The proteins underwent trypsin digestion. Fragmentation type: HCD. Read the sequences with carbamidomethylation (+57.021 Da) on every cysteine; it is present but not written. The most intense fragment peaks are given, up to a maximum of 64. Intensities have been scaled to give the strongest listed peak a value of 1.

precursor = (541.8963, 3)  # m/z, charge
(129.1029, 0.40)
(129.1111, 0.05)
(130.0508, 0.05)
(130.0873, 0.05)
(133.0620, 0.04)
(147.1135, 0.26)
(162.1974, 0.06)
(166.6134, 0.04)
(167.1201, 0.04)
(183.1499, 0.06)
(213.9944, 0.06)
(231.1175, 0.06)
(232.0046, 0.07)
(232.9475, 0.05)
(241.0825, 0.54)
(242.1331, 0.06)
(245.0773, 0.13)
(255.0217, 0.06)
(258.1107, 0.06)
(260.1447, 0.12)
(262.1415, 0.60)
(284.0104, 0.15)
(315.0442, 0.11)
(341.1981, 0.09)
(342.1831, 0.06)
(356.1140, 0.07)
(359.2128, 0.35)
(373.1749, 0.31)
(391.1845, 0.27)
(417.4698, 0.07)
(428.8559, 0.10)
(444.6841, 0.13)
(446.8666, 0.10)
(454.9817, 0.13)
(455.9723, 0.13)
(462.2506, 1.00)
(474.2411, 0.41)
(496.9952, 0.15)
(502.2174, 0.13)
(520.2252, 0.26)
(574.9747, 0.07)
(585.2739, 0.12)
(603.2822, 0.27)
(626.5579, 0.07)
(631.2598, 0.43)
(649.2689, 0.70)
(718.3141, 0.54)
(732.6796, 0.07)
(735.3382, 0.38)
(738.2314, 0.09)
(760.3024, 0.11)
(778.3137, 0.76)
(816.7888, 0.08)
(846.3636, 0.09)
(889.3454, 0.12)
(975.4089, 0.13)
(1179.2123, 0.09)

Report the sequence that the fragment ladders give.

The precursor at m/z 541.8963 with charge 3+ has a neutral mass of 1622.667 Da.

Reading the y ions from the C-terminus, with water plus a proton (19.018) as the start:
y1 147.1135: +128.0957 = K
y2 262.1415: +115.0280 = D
y3 391.1845: +129.0430 = E
y4 520.2252: +129.0407 = E
y5 649.2689: +129.0437 = E
y6 778.3137: +129.0448 = E
Step from the last y ion to MH+: 845.36 = a stretch of undetermined residues

From the N-terminus, the b series, with one proton (1.007) as its origin:
b2 260.1447: +259.1374 = a gap that fits K + M (order open)
b3 359.2128: +99.0681 = V
b4 474.2411: +115.0283 = D
b5 603.2822: +129.0411 = E
b6 718.3141: +115.0319 = D
b7 846.3636: +128.0495 = Q
b8 975.4089: +129.0453 = E

Result: (259.1374 Da)VDEDQEEEEDK, incomplete where a mass is shown.

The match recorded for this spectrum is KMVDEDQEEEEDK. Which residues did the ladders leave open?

- KM: calculated 259.135, observed 259.1374
Its calculated mass is 1622.662 Da, and the precursor gives 1622.667.

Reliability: 99%
Peak identities:
129.1029 y1-H2O
130.0873 y1-NH3
147.1135 y1
231.1175 int(MV)
242.1331 b2-H2O
245.0773 int(DE)
258.1107 int(QE)
260.1447 b2
262.1415 y2
341.1981 b3-H2O
342.1831 b3-NH3
359.2128 b3
373.1749 y3-H2O
391.1845 y3
444.6841 y7-H2O++
474.2411 b4
502.2174 y4-H2O
520.2252 y4
585.2739 b5-H2O
603.2822 b5
631.2598 y5-H2O
649.2689 y5
718.3141 b6
760.3024 y6-H2O
778.3137 y6
846.3636 b7
889.3454 y7-NH3
975.4089 b8